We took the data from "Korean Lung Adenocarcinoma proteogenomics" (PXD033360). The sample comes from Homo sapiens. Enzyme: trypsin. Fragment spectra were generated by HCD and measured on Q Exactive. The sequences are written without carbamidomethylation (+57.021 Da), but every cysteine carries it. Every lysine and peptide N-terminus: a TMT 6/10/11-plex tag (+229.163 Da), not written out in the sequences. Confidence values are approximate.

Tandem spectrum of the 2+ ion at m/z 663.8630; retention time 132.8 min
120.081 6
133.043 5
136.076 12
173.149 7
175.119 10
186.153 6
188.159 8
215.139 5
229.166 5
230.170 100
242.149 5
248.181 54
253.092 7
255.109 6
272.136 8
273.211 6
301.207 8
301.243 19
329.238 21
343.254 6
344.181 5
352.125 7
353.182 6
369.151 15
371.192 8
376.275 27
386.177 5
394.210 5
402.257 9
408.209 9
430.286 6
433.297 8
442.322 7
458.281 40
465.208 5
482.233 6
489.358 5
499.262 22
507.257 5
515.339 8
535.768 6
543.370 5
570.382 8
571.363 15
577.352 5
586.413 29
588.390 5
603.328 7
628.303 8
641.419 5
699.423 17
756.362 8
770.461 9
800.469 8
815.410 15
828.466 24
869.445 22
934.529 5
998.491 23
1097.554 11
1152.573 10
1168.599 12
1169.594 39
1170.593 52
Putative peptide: VELQELND[Dehydrated]R
ID confidence: 0.90
Could also be: none
Mods: dehydration on D8
Elemental formula: C54[13C]4H96N15[15N]O19
Calculated monoisotopic mass: 1325.7142 Da
Error: -2.1 ppm
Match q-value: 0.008
Precursor neutral mass: 1325.711 Da
Order not shown by the fragments: none
Annotated peaks: y1 175.119 | whole tag 230.170 | y2-NH3 255.109 | y2 272.136 | a1 301.243 | b1 329.238 | int. ELQ-H2O 353.182 | y3-NH3 369.151 | int. ELQ 371.192 | y3 386.177 | a2 430.286 | b2 458.281 | y4-NH3 482.233 | y4 499.262 | a3 543.370 | b3 571.363 | y5 628.303 | b4 699.423 | y6 756.362 | a5 800.469 | b5 828.466 | y7 869.445 | y8 998.491